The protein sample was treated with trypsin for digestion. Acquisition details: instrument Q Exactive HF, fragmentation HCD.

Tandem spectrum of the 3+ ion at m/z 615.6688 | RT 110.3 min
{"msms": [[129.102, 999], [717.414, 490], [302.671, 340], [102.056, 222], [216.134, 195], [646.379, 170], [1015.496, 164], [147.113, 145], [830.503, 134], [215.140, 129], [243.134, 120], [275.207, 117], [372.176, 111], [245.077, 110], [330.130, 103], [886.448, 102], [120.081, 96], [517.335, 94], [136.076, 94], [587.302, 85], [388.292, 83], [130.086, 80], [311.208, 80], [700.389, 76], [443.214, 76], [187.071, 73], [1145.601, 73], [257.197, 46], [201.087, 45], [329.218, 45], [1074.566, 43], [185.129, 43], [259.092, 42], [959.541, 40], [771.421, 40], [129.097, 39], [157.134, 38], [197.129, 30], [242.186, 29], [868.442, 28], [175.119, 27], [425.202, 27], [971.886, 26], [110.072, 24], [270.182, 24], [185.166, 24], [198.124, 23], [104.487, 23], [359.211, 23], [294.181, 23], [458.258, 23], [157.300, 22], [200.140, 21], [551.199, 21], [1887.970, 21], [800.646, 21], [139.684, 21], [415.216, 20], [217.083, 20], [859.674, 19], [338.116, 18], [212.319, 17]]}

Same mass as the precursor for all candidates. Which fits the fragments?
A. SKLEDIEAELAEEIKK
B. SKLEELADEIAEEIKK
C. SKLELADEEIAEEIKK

(B)

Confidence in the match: almost certain, 99%
Peak annotations:
y1+ +K: 147.11
y2+ +K: 275.21
y3+ +I: 388.29
y4+ +E: 517.34
y5+ +E: 646.38
y6+ +A: 717.41
y6++: 359.21
y7+ +I: 830.50
y8+ +E: 959.54
y9+ +D: 1074.57
y10+ +A: 1145.60
b2+ +SK: 216.13
b3+ +L: 329.22
b4+ +E: 458.26
b5+ +E: 587.30
b6+ +L: 700.39
b7+ +A: 771.42
b8+ +D: 886.45
b9+ +E: 1015.50
y1-H2O+: 129.10
y1-NH3+: 130.09
y2-H2O+: 257.20
b2-H2O+: 198.12
b3-H2O+: 311.21
b8-H2O+: 868.44
int LA-CO: 157.13
int LA: 185.13
int AD: 187.07
int AE: 201.09
int LE-CO: 215.14
int DE-CO: 217.08
int KL: 242.19
int LE: 243.13
int DE: 245.08
int EE: 259.09
int AEE: 330.13
int LEE: 372.18
int EELA: 443.21
imm(E): 102.06